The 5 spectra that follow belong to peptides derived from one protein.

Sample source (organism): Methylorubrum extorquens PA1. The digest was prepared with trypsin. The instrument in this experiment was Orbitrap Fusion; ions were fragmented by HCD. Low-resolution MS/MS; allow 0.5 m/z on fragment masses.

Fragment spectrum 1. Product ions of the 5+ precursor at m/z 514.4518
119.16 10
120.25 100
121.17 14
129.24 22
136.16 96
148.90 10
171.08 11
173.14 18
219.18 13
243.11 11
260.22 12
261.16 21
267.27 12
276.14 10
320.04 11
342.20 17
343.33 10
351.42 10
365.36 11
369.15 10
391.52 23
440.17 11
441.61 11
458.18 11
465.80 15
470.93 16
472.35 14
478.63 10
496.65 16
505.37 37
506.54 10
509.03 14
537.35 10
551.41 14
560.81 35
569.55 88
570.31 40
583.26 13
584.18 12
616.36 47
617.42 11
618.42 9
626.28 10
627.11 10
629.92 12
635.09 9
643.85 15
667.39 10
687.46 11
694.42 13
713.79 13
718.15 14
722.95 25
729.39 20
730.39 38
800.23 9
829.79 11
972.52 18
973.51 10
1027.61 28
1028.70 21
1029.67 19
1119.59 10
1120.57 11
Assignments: 120.25 [immonium F]; 136.16 [immonium Y]; 261.16 [y2+]; 365.36 [b7++]; 465.80 [y8++]; 551.41 [b11-H2O++]; 583.26 [y5+]; 616.36 [b6+]; 617.42 [b6+ isotope]; 643.85 [y11++]; 729.39 [b7+]; 730.39 [y6+]; 972.52 [b10+]; 973.51 [b10+ isotope]; 1027.61 [y9+]; 1028.70 [y9+ isotope]; 1119.59 [b11+]
First choice: GTREGDLADGFYMQPTVFKGHNK
ID confidence: 0.99

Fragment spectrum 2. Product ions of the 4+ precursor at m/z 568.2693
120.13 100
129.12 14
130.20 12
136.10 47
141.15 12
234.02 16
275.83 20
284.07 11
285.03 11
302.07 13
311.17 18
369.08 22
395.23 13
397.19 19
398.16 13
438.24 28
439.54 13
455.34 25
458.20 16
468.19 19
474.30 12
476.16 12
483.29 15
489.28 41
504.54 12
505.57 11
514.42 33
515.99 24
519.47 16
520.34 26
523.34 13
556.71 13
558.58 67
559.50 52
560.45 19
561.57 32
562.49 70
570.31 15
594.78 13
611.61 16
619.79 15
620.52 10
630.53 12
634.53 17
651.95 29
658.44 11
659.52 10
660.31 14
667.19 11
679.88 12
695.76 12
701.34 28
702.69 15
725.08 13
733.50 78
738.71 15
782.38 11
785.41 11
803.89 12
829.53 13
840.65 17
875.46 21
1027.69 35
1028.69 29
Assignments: 120.13 [immonium F]; 129.12 [y1-H2O+]; 136.10 [immonium Y]; 284.07 [b3-H2O+]; 302.07 [b3+]; 397.19 [b4-H2O+]; 438.24 [y4-NH3+]; 455.34 [y4+]; 468.19 [b5-H2O+]; 489.28 [y12+++]; 514.42 [y9++]; 558.58 [b10++]; 651.95 [y11++]; 658.44 [b7+]; 733.50 [y12++]; 829.53 [y7+]; 1027.69 [y9+]; 1028.69 [y9+ isotope]
First choice: EGDLADGFYM(ox)QPTVFKGHNK
ID confidence: 0.99

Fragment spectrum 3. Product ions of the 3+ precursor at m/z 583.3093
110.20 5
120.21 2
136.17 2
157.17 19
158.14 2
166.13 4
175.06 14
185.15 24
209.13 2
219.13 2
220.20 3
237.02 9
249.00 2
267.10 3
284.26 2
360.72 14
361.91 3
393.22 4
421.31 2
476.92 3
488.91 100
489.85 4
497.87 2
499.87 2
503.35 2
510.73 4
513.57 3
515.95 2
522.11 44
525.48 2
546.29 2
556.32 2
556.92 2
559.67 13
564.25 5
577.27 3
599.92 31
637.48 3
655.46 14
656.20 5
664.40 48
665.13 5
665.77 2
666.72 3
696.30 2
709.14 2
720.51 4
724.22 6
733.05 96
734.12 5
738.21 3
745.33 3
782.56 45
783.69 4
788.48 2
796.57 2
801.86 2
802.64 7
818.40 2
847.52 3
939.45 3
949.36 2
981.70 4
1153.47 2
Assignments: 110.20 [immonium H]; 120.21 [immonium F]; 157.17 [a2+ or y1-H2O+]; 175.06 [y1+]; 185.15 [b2+]; 209.13 [y3++]; 284.26 [b3+]; 360.72 [y5++]; 421.31 [b4+]; 488.91 [y11+++]; 499.87 [y7++]; 522.11 [y12+++]; 546.29 [y4-H2O+]; 556.32 [y8++]; 559.67 [y13+++]; 564.25 [y4+]; 599.92 [y9++]; 637.48 [b6+]; 655.46 [y10-H2O++]; 664.40 [y10++]; 720.51 [y5+]; 733.05 [y11++]; 782.56 [y12++]; 818.40 [y6-NH3+]
First choice: ALVHESIYDRFIER
ID confidence: 0.99

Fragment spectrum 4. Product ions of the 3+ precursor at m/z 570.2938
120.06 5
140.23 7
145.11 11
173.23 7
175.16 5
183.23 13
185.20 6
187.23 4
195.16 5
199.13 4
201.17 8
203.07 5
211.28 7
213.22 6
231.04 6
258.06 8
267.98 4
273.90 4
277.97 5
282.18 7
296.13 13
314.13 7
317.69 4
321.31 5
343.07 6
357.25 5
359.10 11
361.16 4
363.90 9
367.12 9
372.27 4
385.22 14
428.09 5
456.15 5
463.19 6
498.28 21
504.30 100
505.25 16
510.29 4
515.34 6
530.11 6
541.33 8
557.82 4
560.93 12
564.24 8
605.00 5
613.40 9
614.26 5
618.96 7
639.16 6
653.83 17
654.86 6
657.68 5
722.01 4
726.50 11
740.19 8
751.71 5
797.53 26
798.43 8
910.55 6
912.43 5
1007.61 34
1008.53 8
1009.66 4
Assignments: 175.16 [y1+]; 213.22 [b2-H2O+]; 363.90 [y5++]; 385.22 [b4-H2O+]; 498.28 [y3+]; 504.30 [y8++]; 560.93 [y9++]; 613.40 [y4+]; 653.83 [y11++]; 726.50 [y5+]; 740.19 [y13++]; 797.53 [y6+]; 798.43 [y6+ isotope]; 910.55 [y7+]; 1007.61 [y8+]; 1008.53 [y8+ isotope]
First choice: ETTAADIPLAIDHWR
ID confidence: 0.99

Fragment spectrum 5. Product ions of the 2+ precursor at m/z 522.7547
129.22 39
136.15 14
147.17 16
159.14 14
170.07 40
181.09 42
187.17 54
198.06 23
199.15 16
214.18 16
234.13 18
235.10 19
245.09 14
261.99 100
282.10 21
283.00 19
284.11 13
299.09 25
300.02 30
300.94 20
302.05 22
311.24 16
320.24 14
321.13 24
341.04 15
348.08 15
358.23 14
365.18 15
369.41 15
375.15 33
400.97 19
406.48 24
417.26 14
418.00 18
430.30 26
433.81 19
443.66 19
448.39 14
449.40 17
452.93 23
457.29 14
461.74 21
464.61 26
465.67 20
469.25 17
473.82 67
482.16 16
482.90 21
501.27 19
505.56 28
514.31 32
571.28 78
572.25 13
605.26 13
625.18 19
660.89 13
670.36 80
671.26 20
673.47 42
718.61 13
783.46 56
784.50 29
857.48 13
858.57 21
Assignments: 136.15 [immonium Y]; 147.17 [y1+]; 234.13 [y2+]; 245.09 [b2-NH3+]; 261.99 [b2+]; 321.13 [y3+]; 375.15 [b3+]; 571.28 [y5+]; 572.25 [y5+ isotope]; 670.36 [y6+]; 671.26 [y6+ isotope]; 783.46 [y7+]; 784.50 [y7+ isotope]
First choice: NM(ox)LVSYSSK
ID confidence: 0.99

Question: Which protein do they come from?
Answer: Aldehyde dehydrogenase (aldA, A0A1S1P1Q5).

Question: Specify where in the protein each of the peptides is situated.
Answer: ETTAADIPLAIDHWR (113-127), ALVHESIYDRFIER (308-321), GTREGDLADGFYMQPTVFKGHNK (374-396), EGDLADGFYMQPTVFKGHNK (377-396), NMLVSYSSK (494-502).

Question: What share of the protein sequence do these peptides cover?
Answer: 61 of 507 residues (12%).